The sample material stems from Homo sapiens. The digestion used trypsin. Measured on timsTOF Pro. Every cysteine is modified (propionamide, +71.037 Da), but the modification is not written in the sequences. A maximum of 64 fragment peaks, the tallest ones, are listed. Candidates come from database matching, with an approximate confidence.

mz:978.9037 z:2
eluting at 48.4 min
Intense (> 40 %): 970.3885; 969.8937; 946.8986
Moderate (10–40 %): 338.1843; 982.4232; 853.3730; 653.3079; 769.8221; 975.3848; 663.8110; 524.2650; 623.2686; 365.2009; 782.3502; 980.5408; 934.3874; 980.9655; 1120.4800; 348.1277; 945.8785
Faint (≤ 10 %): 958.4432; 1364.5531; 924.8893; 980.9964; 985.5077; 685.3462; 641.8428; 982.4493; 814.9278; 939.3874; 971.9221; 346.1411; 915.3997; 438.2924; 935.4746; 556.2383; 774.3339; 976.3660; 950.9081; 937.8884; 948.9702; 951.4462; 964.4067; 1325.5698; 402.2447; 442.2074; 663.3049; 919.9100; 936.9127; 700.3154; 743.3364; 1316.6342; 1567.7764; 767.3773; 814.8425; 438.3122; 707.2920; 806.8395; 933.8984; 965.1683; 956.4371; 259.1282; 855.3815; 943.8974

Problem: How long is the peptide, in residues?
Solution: It contains 16 residues.

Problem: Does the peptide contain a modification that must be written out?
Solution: Yes. To report: oxidation on M3.

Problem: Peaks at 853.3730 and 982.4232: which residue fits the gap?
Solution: Subtraction gives 129.0502, which matches the residue mass of glutamate (E) (129.0426).

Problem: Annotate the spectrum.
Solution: 338.1843 [y_2], 348.1277 [b_3], 524.2650 [y_3], 653.3079 [y_4], 769.8221 [y_12 2+], 782.3502 [y_5], 853.3730 [y_6], 946.8986 [precursor-CH4SO 2+], 964.4067 [y_7-H2O], 969.8937 [precursor-H2O 2+], 970.3885 [precursor-NH3 2+], 975.3848 [b_9], 982.4232 [y_7], 1364.5531 [y_10]

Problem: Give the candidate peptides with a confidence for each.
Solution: EAM(+15.99)ASSNMHEAEEWYR 98%

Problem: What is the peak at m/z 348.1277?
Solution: Ion b_3 is the peak at m/z 348.1277: the first 3 residues (EAM), charge 1+.

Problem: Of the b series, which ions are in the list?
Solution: b3 and b9.

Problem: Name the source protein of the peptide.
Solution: Glial fibrillary acidic protein (GFAP, P14136), residues 243 to 258.